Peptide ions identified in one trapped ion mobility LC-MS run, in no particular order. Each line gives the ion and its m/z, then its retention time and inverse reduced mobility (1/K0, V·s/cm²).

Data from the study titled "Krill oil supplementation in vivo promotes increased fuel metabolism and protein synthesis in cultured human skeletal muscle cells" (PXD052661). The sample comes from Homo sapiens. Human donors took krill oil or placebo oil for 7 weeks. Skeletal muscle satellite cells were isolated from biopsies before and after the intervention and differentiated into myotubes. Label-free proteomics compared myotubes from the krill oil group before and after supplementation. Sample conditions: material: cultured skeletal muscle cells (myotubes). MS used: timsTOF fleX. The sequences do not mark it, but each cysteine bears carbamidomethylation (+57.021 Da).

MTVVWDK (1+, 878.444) RT 20.7 min; 1/K0 = 1.246
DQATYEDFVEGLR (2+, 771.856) RT 36.7 min; 1/K0 = 0.929
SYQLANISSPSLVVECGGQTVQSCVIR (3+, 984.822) RT 41.7 min; 1/K0 = 0.966
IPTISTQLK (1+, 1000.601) RT 22.7 min; 1/K0 = 1.275
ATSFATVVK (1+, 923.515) RT 17.3 min; 1/K0 = 1.272
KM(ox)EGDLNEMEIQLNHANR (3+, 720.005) RT 20.3 min; 1/K0 = 0.872
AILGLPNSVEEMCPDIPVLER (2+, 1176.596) RT 54.3 min; 1/K0 = 1.142
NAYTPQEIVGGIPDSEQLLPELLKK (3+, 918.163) RT 50.9 min; 1/K0 = 0.903
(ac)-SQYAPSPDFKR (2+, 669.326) RT 20.2 min; 1/K0 = 0.899
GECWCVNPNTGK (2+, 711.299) RT 16.8 min; 1/K0 = 0.876
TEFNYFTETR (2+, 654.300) RT 25.6 min; 1/K0 = 0.888
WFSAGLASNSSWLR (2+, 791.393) RT 40.5 min; 1/K0 = 0.955
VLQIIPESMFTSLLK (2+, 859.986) RT 58.3 min; 1/K0 = 0.991
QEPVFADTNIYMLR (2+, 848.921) RT 39.8 min; 1/K0 = 1.004
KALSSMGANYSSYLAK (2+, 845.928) RT 22.2 min; 1/K0 = 0.989
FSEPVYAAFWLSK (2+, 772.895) RT 47.0 min; 1/K0 = 0.939
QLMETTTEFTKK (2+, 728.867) RT 16.9 min; 1/K0 = 0.940
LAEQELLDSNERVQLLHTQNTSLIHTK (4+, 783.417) RT 30.2 min; 1/K0 = 0.917
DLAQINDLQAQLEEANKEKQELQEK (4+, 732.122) RT 34.8 min; 1/K0 = 0.868
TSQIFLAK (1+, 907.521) RT 18.8 min; 1/K0 = 1.268
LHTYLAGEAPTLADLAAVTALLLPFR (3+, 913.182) RT 65.3 min; 1/K0 = 0.924
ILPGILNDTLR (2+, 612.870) RT 36.9 min; 1/K0 = 0.863
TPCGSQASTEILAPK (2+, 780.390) RT 18.9 min; 1/K0 = 0.960
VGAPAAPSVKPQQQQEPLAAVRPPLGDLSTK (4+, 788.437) RT 30.6 min; 1/K0 = 0.925
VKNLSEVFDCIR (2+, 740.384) RT 29.4 min; 1/K0 = 0.930
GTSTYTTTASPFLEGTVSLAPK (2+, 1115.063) RT 39.5 min; 1/K0 = 1.144
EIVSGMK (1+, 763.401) RT 11.0 min; 1/K0 = 1.151
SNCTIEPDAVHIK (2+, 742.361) RT 17.6 min; 1/K0 = 0.913
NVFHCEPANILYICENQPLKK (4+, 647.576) RT 30.8 min; 1/K0 = 0.864
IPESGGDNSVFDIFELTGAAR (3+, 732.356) RT 55.2 min; 1/K0 = 0.858
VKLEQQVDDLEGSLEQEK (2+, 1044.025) RT 29.8 min; 1/K0 = 1.083
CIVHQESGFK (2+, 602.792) RT 10.3 min; 1/K0 = 0.862
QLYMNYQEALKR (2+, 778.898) RT 23.0 min; 1/K0 = 0.969
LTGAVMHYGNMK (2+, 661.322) RT 15.5 min; 1/K0 = 0.900
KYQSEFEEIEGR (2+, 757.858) RT 17.3 min; 1/K0 = 0.917
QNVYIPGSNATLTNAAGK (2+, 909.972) RT 25.4 min; 1/K0 = 1.026
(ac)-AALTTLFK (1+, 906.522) RT 51.1 min; 1/K0 = 1.265
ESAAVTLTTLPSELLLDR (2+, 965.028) RT 54.1 min; 1/K0 = 1.055
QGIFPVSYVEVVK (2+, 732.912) RT 42.0 min; 1/K0 = 0.959
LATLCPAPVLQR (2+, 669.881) RT 28.2 min; 1/K0 = 0.885
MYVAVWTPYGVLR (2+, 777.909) RT 46.9 min; 1/K0 = 0.947
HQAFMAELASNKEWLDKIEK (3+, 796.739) RT 32.7 min; 1/K0 = 0.950